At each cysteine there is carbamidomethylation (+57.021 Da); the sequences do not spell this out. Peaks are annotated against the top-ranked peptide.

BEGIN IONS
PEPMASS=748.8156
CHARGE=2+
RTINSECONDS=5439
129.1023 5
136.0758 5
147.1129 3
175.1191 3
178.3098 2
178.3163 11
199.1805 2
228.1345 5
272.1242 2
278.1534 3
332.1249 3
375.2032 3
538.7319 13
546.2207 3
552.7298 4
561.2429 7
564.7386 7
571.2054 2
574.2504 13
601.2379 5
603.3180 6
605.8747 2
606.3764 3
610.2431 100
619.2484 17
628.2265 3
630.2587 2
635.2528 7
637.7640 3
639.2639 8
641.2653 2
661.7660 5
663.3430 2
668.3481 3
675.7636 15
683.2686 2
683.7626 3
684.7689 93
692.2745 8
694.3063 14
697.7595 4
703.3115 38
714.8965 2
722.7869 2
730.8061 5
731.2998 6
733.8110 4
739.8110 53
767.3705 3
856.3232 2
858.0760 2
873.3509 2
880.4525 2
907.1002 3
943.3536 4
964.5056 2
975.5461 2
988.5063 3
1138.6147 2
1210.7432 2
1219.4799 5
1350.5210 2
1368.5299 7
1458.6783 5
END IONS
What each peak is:
147.1129 y1 +K
278.1534 y2 +M
641.2653 y5 +PLD(ca)
635.2528 y10++
692.2745 y11++ +N
228.1345 b2 +IN
375.2032 b3 +F
1219.4799 b10
1350.5210 b11 +M
129.1023 y1-H2O
873.3509 y7-H2O
683.2686 y11-H2O++
683.7626 y11-NH3++
739.8110 parent-H2O++
136.0758 immonium Y
Peptide call: INFACSYPLDMK plus a calcium ion in place of two protons (+37.947 Da), site not determined
Chance of being right: 0.45

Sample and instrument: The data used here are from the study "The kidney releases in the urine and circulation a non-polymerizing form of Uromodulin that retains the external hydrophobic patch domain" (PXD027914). The material is from Homo sapiens. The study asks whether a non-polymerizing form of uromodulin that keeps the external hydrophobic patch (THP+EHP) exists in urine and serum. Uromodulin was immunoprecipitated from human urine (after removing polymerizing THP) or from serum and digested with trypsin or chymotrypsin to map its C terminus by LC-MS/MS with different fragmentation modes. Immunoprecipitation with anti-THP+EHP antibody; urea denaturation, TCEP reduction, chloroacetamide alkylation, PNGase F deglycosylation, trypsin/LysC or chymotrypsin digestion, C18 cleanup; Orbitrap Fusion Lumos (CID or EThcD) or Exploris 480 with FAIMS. Sample details: method: Orbitrap Fusion Lumos, trypsin digest, EThcD. The protein sample was treated with trypsin for digestion. Fragmentation used: HCD.